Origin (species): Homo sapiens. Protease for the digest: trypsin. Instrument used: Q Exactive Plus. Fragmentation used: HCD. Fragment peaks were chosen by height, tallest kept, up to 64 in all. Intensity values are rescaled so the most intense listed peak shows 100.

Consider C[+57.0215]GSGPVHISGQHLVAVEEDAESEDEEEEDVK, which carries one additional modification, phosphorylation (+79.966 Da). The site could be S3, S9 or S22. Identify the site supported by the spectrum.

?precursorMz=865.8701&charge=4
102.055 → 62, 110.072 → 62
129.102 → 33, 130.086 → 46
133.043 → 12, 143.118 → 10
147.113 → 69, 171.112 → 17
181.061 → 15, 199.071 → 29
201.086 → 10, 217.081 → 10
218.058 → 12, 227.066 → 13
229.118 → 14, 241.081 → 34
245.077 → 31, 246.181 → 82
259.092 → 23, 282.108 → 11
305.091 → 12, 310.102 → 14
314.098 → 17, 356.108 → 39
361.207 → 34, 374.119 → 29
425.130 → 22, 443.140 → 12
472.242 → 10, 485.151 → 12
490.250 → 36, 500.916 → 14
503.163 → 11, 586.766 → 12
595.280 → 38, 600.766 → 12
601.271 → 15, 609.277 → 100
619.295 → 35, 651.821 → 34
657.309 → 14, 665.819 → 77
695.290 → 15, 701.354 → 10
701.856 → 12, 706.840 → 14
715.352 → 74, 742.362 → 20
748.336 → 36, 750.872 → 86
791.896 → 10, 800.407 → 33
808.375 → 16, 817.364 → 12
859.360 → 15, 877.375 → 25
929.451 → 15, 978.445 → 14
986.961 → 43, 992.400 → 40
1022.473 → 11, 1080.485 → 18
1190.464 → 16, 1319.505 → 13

The modified residue is S22: C[+57.0215]GSGPVHISGQHLVAVEEDAES[+79.9663]EDEEEEDVK. Localization to S22 is in line with b12(2+) at 609.277, b13(2+) at 665.819 and b15(2+) at 750.872; localization to S9 is not. What is seen for b12(2+) at 609.277, b13(2+) at 665.819 and b15(2+) at 750.872 fits S22 and does not fit S3.

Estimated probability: 0.99
Fragment assignments: 102.055 imm(E) | 110.072 imm(H) | 129.102 y1-18 | 130.086 y1-17 | 133.043 a1 | 143.118 int(VA-28) | 147.113 y1 | 171.112 int(VA) | 201.086 int(AE) | 217.081 int(ED-28) | 218.058 b2 | 227.066 int(ED-18) | 229.118 int(VE) | 241.081 int(EE-18) | 245.077 int(ED) | 246.181 y2 | 259.092 int(EE) | 305.091 b3 | 356.108 int(EED-18) | 361.207 y3 | 374.119 int(EED) | 472.242 y4-18 | 490.250 y4 | 500.916 b15(3+) | 503.163 int(EDEE) | 600.766 b12-17(2+) | 601.271 b12-17(2+)+i | 609.277 b12(2+) | 619.295 y5 | 657.309 b13-17(2+) | 665.819 b13(2+) | 695.290 b7 | 706.840 b14-17(2+) | 715.352 b14(2+) | 742.362 b15-17(2+) | 748.336 y6 | 750.872 b15(2+) | 791.896 b16-17(2+) | 800.407 b16(2+) | 808.375 b8 | 859.360 y7-18 | 877.375 y7 | 929.451 b18(2+) | 978.445 b19-17(2+) | 986.961 b19(2+) | 992.400 y8 | 1022.473 b20(2+) | 1080.485 b11 | 1190.464 y10-98 | 1319.505 y11-98